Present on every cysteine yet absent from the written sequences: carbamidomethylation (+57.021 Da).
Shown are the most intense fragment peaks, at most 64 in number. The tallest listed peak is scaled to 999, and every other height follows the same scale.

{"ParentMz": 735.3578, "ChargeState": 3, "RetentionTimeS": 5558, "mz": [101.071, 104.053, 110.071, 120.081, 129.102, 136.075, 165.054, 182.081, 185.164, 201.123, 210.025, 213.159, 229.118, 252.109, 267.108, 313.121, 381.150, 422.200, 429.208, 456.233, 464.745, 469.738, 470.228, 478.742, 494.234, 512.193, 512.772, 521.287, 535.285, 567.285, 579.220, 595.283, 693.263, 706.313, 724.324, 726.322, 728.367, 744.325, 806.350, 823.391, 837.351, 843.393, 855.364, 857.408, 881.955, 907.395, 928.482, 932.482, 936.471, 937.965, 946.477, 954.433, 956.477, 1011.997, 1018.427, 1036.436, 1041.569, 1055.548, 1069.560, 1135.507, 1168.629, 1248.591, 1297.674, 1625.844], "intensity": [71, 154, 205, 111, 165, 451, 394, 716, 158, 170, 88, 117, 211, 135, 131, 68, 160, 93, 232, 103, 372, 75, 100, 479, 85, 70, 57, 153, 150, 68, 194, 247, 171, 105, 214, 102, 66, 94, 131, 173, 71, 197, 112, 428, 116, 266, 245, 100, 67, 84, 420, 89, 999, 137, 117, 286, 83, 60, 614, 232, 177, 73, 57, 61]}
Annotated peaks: 182.081 is y1 +Y, 313.121 is y2 +M, 579.220 is y4 +HE, 693.263 is y5 +N, 806.350 is y6 +L, 907.395 is y7 +T, 1036.436 is y8 +E, 1135.507 is y9 +V, 1248.591 is y10 +L, 229.118 is b2 +ID, 857.408 is b7, 429.208 is b7^2, 956.477 is b8 +V, 478.742 is b8^2, 1069.560 is b9 +L, 535.285 is b9^2, 1168.629 is b10 +V, 1297.674 is b11 +E, 1625.844 is b14 +TLN, 881.955 is b15^2 +H, 946.477 is b16^2 +E, 1011.997 is b17^2 +M, 1018.427 is y8-H2O, 469.738 is b8-H2O^2, 470.228 is b8-NH3^2, 937.965 is b16-NH3^2, 201.123 is a2, 928.482 is a8, 1041.569 is a9, 185.164 is internal-VL-CO, 213.159 is internal-VL, 252.109 is internal-NH, 267.108 is internal-HE, 381.150 is internal-NHE, 494.234 is internal-LNHE, 512.193 is internal-NHEM, 101.071 is immonium Q, 104.053 is immonium M, 110.071 is immonium H, 136.075 is immonium Y
Peptide: IDQTRENVLVETLNHEMY
Confidence in the match: almost certain
Formula: C94H150N26O33S
Calculated mass: 2203.0579 Da
Mass error: -2.9 ppm
Explained intensity: 73%
Cleavages seen: 12 of 17
Protein's organism: Homo sapiens
Measured neutral mass: 2203.052 Da
Order taken from the database: I1-D2, Q3-N7

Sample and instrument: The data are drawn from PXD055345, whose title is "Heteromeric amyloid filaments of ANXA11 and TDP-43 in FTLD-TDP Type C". The sample material stems from Homo sapiens. Experimental condition: material: prefrontal cortex, sarkosyl-insoluble filament extract; clinical group: FTLD-TDP type C; extract: sarkosyl-insoluble, chymotrypsin digest; fraction: 2. Enzyme used for proteolysis: chymotrypsin. Peptides were fragmented with HCD and the spectra were recorded on Q Exactive Plus.